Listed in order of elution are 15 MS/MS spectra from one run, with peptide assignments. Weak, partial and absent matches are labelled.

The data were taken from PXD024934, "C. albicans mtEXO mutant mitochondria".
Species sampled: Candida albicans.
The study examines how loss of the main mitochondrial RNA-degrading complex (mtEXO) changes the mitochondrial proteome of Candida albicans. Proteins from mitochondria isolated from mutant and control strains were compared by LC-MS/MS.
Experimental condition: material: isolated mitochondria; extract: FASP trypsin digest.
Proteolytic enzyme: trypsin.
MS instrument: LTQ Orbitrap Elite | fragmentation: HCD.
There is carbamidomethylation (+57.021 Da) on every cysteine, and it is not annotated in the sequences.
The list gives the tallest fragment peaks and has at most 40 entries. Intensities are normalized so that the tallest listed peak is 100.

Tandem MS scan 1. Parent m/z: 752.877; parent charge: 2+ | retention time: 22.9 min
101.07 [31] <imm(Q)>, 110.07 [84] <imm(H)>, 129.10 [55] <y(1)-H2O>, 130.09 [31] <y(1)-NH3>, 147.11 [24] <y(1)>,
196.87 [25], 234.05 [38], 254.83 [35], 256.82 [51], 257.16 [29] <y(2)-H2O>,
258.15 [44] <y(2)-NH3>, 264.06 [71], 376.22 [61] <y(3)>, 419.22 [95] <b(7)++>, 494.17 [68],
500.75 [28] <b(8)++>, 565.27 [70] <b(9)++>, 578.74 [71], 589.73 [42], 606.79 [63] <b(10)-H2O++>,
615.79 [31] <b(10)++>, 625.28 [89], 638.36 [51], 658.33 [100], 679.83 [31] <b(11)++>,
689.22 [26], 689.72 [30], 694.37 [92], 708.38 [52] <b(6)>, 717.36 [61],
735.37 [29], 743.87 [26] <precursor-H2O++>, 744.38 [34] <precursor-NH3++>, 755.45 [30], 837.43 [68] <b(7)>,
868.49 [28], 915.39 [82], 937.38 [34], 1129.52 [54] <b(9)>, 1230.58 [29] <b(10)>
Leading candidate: RLEATHEYETQK
Estimated confidence: 99%
Runners-up: none close
Formula: C64H101N19O23; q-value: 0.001

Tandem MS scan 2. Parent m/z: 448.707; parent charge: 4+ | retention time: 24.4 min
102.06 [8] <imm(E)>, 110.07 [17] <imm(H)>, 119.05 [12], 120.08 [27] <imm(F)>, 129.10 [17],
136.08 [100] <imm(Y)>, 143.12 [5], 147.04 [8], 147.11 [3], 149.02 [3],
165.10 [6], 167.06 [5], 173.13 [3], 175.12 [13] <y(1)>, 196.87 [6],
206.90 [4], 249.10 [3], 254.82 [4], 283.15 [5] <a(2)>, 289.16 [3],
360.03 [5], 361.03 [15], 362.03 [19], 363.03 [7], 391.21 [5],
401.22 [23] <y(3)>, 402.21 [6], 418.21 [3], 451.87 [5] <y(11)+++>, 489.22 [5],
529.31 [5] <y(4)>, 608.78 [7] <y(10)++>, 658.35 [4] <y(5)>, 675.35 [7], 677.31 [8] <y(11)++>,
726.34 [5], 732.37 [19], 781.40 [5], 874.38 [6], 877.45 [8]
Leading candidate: YFQHGEENEEKPER
Estimated confidence: 90%
Runners-up: none close
Formula: C77H110N22O28; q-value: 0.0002

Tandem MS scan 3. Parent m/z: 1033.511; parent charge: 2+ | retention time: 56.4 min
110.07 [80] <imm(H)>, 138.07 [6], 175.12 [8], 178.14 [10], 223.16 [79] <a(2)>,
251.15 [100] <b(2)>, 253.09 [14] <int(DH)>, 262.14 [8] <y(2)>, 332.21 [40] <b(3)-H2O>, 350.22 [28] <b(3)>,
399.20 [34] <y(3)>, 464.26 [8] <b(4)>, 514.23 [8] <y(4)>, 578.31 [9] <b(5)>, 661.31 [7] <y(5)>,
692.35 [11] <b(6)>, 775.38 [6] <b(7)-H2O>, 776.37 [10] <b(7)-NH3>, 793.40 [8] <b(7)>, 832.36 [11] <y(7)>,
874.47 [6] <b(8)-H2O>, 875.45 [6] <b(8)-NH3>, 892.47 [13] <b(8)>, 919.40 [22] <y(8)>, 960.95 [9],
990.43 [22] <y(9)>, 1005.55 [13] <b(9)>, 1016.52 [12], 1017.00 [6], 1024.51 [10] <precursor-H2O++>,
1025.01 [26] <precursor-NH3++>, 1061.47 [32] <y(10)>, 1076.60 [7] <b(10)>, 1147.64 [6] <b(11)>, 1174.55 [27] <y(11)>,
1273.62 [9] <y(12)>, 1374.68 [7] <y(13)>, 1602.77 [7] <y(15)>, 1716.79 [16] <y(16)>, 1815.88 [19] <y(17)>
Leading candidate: HLVNNNTVIAASGNFDHDK
Estimated confidence: 99%
Runners-up: none close
Formula: C88H136N28O30; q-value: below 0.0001

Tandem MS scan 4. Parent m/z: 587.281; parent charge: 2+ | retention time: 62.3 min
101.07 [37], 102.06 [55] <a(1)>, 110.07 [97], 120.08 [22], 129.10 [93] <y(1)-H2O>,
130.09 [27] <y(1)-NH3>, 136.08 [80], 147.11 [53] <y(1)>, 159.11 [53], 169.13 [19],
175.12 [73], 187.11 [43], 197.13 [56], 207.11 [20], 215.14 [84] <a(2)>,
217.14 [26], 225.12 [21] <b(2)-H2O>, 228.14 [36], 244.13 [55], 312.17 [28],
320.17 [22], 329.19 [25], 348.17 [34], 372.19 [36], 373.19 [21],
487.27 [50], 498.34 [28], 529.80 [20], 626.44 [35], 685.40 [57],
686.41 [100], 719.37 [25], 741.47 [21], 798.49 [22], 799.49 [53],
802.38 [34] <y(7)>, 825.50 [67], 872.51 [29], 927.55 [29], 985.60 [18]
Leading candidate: ELEGPDWAEK
Estimated confidence: 60%
Runners-up: none close

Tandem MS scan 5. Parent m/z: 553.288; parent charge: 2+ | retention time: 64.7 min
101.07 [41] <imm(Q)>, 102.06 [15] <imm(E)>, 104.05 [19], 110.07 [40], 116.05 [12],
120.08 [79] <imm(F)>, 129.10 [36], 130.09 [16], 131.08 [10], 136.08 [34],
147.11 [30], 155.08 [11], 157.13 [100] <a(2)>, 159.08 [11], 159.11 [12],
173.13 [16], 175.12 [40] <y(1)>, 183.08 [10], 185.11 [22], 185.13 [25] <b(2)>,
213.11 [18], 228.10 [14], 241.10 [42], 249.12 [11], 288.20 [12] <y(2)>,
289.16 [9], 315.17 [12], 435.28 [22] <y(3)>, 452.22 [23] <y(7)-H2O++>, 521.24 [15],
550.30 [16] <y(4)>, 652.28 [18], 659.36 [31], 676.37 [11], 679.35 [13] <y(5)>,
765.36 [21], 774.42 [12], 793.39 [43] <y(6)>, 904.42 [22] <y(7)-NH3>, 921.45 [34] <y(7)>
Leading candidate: AIQNEDFLR
Estimated confidence: 99%
Runners-up: none close
Formula: C48H76N14O16; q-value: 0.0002

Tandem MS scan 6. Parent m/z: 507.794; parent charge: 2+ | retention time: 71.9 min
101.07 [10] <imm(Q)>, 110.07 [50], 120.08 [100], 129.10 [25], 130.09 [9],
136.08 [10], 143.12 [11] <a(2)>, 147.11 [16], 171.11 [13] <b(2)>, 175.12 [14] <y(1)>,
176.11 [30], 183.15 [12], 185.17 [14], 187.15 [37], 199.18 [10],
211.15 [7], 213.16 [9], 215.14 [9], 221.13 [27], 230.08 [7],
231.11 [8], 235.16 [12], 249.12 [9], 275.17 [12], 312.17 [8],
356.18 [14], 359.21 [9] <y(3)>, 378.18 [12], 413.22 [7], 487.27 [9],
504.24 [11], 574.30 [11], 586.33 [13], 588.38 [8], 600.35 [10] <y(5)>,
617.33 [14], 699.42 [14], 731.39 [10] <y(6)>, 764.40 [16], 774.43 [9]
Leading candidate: VALMQIPSR
Estimated confidence: 90%
Runners-up: none close
Formula: C44H79N13O12S; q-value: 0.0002

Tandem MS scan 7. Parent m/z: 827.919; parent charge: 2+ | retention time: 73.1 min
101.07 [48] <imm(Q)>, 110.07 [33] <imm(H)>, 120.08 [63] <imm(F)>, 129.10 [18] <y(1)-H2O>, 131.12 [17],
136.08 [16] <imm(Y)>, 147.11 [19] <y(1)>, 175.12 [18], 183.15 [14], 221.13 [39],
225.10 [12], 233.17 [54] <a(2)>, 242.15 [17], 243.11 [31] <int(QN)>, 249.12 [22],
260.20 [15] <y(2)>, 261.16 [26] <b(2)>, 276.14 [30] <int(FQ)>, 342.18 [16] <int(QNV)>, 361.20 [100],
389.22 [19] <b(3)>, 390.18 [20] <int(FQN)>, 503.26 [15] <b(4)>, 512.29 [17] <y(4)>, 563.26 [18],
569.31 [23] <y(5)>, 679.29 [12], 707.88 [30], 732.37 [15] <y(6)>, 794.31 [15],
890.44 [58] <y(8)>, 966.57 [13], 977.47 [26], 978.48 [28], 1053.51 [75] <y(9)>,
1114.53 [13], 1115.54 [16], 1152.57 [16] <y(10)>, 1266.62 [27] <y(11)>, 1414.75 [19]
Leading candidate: IFQNVYGTYGHDLK
Estimated confidence: 99%
Runners-up: none close
Formula: C77H111N19O22; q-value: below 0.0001

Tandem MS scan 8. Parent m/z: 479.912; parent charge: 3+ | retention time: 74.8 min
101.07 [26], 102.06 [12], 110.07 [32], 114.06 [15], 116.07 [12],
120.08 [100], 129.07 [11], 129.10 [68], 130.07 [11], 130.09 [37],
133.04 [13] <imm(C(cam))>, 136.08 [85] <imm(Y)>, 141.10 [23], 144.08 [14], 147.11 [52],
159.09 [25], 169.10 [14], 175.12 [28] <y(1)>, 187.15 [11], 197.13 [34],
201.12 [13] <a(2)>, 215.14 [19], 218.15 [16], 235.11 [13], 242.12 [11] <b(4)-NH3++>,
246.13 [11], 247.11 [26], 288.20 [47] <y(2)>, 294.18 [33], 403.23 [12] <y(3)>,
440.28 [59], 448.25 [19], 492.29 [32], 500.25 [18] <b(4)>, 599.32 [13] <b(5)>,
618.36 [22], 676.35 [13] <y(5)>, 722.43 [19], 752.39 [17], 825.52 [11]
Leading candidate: LDRDVYCLDLR
Estimated confidence: 99%
Runners-up: none close
Formula: C61H100N18O20S; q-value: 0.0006

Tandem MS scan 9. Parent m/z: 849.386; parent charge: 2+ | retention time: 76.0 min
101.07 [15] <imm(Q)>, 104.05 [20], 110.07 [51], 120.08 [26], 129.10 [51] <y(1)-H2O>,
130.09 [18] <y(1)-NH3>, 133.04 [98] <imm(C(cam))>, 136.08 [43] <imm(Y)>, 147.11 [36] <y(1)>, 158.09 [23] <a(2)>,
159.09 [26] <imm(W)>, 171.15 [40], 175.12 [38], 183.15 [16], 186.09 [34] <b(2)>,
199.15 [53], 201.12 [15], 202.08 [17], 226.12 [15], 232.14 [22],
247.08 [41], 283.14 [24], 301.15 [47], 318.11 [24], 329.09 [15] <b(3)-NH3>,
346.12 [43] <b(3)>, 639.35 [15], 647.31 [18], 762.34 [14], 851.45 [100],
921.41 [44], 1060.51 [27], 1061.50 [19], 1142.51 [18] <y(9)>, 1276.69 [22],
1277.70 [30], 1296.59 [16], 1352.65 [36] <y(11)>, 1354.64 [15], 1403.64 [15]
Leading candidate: NACPLDSTNWTYQK
Estimated confidence: 90%
Runners-up: none close
Formula: C73H108N20O25S; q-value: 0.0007

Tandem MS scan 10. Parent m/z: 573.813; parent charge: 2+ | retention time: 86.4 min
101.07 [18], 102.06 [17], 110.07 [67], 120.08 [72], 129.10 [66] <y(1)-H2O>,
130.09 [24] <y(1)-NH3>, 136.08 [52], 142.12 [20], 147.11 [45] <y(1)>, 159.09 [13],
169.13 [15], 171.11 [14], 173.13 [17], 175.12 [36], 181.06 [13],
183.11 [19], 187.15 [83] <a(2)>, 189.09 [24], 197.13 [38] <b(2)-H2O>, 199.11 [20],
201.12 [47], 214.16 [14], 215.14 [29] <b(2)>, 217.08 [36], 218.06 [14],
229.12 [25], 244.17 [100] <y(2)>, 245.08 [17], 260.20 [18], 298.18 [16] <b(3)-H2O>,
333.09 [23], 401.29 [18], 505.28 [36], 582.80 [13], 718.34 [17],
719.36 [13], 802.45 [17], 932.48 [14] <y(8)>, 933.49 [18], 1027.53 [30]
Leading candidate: LTTIDIMDPK
Estimated confidence: 90%
Runners-up: none close
Formula: C50H87N11O17S; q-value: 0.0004

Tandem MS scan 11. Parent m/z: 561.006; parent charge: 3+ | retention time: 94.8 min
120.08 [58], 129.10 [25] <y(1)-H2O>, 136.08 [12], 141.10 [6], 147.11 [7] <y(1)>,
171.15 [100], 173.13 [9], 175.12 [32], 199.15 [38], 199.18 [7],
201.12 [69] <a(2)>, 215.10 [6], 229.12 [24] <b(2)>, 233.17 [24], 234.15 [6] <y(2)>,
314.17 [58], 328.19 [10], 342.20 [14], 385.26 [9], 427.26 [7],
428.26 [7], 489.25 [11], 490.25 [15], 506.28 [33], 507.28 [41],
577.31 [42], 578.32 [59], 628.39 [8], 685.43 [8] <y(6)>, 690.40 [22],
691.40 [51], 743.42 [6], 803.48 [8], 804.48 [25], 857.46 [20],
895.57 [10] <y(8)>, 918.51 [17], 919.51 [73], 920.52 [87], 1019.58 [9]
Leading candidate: DITSLGAKPLPQIISK
Estimated confidence: 90%
Runners-up: none close
Formula: C76H133N19O23; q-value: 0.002

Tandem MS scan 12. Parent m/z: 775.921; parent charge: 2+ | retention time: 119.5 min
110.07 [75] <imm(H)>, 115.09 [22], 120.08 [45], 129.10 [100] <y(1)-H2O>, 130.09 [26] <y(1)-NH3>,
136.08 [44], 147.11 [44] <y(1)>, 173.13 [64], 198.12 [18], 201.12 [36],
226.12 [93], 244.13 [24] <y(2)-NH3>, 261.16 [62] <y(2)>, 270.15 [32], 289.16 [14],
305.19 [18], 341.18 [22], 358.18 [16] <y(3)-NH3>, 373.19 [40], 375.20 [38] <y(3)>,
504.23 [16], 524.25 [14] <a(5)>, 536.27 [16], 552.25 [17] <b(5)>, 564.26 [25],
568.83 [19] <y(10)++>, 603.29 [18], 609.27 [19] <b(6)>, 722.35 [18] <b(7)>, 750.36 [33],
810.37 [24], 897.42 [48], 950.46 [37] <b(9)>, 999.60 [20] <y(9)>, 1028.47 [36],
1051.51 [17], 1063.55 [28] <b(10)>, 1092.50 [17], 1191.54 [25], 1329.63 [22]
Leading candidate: DGIEHGILDLINNK
Estimated confidence: 90%
Runners-up: none close
Formula: C67H111N19O23; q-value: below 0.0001
Likely co-fragmented peptide: SLSAYMFFANENR (2+), giving b(2) (201.12) | y(2) (289.16) | y(5) (603.29) | y(6) (750.36) | y(7) (897.42) | y(8) (1028.47)

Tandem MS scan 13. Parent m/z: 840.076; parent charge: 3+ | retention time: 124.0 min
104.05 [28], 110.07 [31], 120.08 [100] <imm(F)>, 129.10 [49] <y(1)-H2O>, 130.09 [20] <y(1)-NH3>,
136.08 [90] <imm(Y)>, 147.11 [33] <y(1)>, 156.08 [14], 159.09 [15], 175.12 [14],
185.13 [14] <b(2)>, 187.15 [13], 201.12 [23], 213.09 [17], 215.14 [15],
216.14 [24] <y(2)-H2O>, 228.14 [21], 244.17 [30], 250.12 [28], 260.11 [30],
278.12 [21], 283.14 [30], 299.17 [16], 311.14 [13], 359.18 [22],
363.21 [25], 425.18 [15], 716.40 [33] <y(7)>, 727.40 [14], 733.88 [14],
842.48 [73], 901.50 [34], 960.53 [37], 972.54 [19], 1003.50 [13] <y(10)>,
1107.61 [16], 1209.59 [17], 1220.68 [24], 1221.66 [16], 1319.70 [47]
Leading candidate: ALGYTDEENYVIFATDPNASISK
Estimated confidence: 60%
Runners-up: none close

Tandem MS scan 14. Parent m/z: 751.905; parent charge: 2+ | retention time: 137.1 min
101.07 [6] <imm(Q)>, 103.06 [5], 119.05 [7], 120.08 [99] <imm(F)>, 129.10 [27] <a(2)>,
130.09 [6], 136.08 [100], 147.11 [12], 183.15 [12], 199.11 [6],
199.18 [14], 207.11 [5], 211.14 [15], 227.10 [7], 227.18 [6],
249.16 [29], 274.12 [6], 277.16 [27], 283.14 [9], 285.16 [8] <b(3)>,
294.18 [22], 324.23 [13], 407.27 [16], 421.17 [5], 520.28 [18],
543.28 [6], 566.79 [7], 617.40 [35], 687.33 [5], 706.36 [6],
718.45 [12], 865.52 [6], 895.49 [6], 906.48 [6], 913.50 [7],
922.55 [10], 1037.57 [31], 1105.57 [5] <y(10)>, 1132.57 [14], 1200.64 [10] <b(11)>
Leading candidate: VGQLFQDLDALAGR
Estimated confidence: 60%
Runners-up: none close

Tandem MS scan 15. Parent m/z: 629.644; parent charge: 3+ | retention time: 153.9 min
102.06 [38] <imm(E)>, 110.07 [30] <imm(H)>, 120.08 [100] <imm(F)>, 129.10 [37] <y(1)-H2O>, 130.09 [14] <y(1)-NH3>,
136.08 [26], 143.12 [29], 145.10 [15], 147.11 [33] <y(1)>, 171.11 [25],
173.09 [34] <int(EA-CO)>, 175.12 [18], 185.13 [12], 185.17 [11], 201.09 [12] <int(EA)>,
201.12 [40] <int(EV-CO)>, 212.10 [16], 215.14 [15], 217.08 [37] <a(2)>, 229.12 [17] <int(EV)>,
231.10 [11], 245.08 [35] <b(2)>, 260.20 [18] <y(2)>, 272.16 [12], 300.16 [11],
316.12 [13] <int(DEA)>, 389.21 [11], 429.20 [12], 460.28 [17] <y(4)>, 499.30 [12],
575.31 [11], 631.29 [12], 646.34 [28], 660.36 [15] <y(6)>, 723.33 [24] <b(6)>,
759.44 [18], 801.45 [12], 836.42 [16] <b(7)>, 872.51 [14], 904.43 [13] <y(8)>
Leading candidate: DEVLHEIFDEAEAELK
Estimated confidence: 99%
Runners-up: none close
Formula: C83H127N19O31; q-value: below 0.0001